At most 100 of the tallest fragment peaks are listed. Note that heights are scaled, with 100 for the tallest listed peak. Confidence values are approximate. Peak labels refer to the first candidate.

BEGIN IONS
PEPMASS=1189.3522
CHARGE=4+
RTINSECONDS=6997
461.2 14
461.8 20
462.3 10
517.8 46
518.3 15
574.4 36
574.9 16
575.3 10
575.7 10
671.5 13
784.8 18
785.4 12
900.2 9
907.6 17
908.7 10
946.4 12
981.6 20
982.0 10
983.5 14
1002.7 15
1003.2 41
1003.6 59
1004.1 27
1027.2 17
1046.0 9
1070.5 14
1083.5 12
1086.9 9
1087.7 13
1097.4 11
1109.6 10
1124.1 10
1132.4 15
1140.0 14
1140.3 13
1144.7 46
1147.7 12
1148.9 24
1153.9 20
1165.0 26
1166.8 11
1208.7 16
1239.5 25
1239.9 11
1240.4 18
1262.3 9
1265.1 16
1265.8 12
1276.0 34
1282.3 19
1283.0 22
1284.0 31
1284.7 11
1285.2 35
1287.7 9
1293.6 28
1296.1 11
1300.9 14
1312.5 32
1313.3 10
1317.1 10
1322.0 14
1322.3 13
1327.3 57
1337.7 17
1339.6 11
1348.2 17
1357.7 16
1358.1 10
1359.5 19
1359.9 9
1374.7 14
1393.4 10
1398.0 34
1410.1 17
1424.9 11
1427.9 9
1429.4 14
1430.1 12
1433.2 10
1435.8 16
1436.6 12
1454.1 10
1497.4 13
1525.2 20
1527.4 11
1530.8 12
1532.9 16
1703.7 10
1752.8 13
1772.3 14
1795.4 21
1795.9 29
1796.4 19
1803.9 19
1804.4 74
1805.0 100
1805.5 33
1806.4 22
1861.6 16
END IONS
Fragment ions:
1003.6,y6-NH3
517.8,b7^2
574.4,b8^2
1285.2,b20-H2O^2
1803.9,y28^2
907.6,y5
1337.7,y9
1208.7,y8
1002.7,y6-H2O
461.2,b2
671.5,b4
1265.8,y19^2
1147.7,b8
908.7,y5 M+1
Interpretation: [+304.2071]-GVPILHLIPSPFPEVWHTM[+15.9949]DDNEENLDESTIDNLNK[+304.2071] picked at isotope +1 [long shot] or [+304.2071]-GVPILHLIPSPFPEVWHTM[+15.9949]DDNEEN[+0.9840]LDESTIDNLNK[+304.2071] [long shot] or [+304.2071]-GVPILHLIPSPFPEVWHTM[+15.9949]DDN[+0.9840]EENLDESTIDNLNK[+304.2071] [long shot]

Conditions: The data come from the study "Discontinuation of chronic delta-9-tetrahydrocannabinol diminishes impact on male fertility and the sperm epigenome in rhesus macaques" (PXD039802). In terms of species, the sample is from Macaca mulatta. Sample details: run type: fraction series; material: seminal fluid; mixed conditions: pre-THC, moderate THC, heavy THC and post-discontinuation samples plus pooled reference. The proteins underwent trypsin digestion. For these measurements the instrument was Orbitrap Fusion. Fragment m/z values are accurate only to about 0.5.